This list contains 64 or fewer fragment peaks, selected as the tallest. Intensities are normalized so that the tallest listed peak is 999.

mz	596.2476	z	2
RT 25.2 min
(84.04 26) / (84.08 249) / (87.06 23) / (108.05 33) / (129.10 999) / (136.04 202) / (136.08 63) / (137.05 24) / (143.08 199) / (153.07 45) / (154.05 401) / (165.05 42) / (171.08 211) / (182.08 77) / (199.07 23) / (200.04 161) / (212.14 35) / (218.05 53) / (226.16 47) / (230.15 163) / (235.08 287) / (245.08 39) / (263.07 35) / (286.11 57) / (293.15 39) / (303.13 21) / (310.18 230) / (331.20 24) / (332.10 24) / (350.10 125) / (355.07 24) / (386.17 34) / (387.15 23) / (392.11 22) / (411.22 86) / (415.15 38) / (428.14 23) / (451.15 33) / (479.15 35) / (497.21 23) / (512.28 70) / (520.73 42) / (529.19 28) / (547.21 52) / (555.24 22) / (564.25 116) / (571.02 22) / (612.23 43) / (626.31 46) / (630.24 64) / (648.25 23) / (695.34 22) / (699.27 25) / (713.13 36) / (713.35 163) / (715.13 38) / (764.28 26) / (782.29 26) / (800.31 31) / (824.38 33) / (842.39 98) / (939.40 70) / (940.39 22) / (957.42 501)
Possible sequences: {"SM[+15.9949]DESNTTKY": "near certain"}
Precursor error: +3.8 ppm; Matched intensity: 47%; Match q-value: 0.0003; Precursor neutral mass: 1190.481 Da; Order taken from the database: S1-M2
Fragment assignments:
(84.04 26) <Imm-E-H2O> / (84.08 249) <Imm-K-NH3> / (87.06 23) <Imm-N> / (108.05 33) <?> / (129.10 999) <?> / (136.04 202) <?> / (136.08 63) <Imm-Y> / (137.05 24) <?> / (143.08 199) <?> / (153.07 45) <?> / (154.05 401) <?> / (165.05 42) <?> / (171.08 211) <b2-CH4SO> / (182.08 77) <y1> / (199.07 23) <?> / (200.04 161) <?> / (212.14 35) <?> / (218.05 53) <?> / (226.16 47) <?> / (230.15 163) <?> / (235.08 287) <b2> / (245.08 39) <?> / (263.07 35) <?> / (286.11 57) <b3-CH4SO> / (293.15 39) <y2-NH3> / (303.13 21) <internal-SNT> / (310.18 230) <y2> / (331.20 24) <internal-TTK> / (332.10 24) <b3-H2O> / (350.10 125) <b3> / (355.07 24) <?> / (386.17 34) <?> / (387.15 23) <?> / (392.11 22) <internal-M[+15.9949]DE> / (411.22 86) <y3> / (415.15 38) <b4-CH4SO> / (428.14 23) <?> / (451.15 33) <a4> / (479.15 35) <b4> / (497.21 23) <?> / (512.28 70) <y4> / (520.73 42) <?> / (529.19 28) <?> / (547.21 52) <?> / (555.24 22) <?> / (564.25 116) <parent-CH4SO^2> / (571.02 22) <?> / (612.23 43) <?> / (626.31 46) <y5> / (630.24 64) <?> / (648.25 23) <?> / (695.34 22) <y6-H2O> / (699.27 25) <?> / (713.13 36) <?> / (713.35 163) <y6> / (715.13 38) <?> / (764.28 26) <?> / (782.29 26) <?> / (800.31 31) <?> / (824.38 33) <y7-H2O> / (842.39 98) <y7> / (939.40 70) <y8-H2O> / (940.39 22) <y8-NH3> / (957.42 501) <y8>

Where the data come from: The biological source of the sample is Homo sapiens. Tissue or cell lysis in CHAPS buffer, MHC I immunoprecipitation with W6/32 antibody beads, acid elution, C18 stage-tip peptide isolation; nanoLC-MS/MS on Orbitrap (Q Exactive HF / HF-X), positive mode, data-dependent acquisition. The sample: extract: MHC class I immunoprecipitated peptides. Enzyme field: none; sample not digested.